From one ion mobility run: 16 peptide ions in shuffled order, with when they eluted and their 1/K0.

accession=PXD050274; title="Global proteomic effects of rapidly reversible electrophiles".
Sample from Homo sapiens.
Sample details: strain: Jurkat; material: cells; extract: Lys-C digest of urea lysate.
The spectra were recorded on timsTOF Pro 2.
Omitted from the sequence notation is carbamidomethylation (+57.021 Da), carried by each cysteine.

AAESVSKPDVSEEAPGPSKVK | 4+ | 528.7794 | 19.6 min | 0.856
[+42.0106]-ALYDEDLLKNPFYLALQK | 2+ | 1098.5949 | 52.1 min | 1.241
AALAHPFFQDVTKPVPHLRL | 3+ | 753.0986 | 35.1 min | 0.993
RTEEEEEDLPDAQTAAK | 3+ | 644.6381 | 20.4 min | 0.908
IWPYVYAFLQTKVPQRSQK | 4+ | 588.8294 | 41.1 min | 0.850
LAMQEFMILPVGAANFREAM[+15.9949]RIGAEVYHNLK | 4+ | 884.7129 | 48.4 min | 1.059
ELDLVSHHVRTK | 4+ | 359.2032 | 19.4 min | 0.715
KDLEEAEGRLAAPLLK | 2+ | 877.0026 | 29.6 min | 1.167
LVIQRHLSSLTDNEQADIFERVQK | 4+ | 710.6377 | 31.5 min | 0.944
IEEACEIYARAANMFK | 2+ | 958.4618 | 38.8 min | 1.185
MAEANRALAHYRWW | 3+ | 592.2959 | 31.7 min | 0.892
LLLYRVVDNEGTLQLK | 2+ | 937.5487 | 37.3 min | 1.199
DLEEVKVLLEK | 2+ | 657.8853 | 36.9 min | 0.971
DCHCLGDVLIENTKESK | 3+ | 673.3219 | 28.2 min | 0.940
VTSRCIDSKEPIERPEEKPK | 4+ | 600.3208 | 16.6 min | 0.858
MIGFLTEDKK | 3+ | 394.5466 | 28.9 min | 0.725